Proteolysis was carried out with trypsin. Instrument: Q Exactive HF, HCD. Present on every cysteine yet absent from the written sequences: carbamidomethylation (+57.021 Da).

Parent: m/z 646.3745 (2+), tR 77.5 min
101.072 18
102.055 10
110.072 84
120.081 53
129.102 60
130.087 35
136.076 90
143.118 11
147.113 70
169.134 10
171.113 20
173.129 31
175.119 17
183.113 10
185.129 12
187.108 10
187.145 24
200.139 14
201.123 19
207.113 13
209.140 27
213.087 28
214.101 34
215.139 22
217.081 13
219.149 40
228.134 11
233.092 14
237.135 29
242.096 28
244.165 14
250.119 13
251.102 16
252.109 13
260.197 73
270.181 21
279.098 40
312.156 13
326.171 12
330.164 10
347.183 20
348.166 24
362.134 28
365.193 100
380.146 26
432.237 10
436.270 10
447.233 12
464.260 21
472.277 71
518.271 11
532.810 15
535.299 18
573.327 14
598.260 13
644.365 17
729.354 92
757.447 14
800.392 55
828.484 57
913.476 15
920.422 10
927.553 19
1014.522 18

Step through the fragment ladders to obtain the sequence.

For the precursor at m/z 646.3745 in charge state 2+, the neutral mass is 1290.734 Da.

With water plus a proton (19.018) as the starting point, the y ladder from the C-terminus reads:
y1 147.113: +128.095 = K
y2 260.197: +113.084 = L/I
y4 472.277: +212.080 = possibly D + P (order not shown)
y5 573.327: +101.050 = T
y6 644.365: +71.038 = A
y7 757.447: +113.082 = L/I
y8 828.484: +71.037 = A
y9 927.553: +99.069 = V
Last y ion to MH+: 364.19 = an unresolved gap

The b series goes from the N-terminus, and its starting value is a proton (1.007):
b2 228.134: +227.127 = possibly A + R, or L/I + N, or Q + V (order not shown)
b3 365.193: +137.059 = H
b4 464.260: +99.067 = V
b5 535.299: +71.039 = A

These steps get as far as [227.127]HVALAT[212.080]LK, leaving the gaps open. Any L could be I.

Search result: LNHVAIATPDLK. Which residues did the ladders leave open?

227.127 Da is LN, whose residues add up to 227.127.
212.080 Da is PD, whose residues add up to 212.080.
Its calculated mass is 1290.730 Da, and the precursor gives 1290.734.

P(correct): 0.99
Ion assignments:
147.113 → y1 +K
260.197 → y2 +L
472.277 → y4 +PD
573.327 → y5 +T
644.365 → y6 +A
757.447 → y7 +I
828.484 → y8 +A
927.553 → y9 +V
532.810 → y10++ +H
228.134 → b2 +LN
365.193 → b3 +H
464.260 → b4 +V
535.299 → b5 +A
129.102 → y1-H2O
130.087 → y1-NH3
347.183 → b3-H2O
348.166 → b3-NH3
447.233 → b4-NH3
518.271 → b5-NH3
200.139 → a2
436.270 → a4
143.118 → int VA-CO
171.113 → int VA
185.129 → int AI
209.140 → int HV-CO
213.087 → int PD
237.135 → int HV
252.109 → int NH
326.171 → int PDL
110.072 → imm. H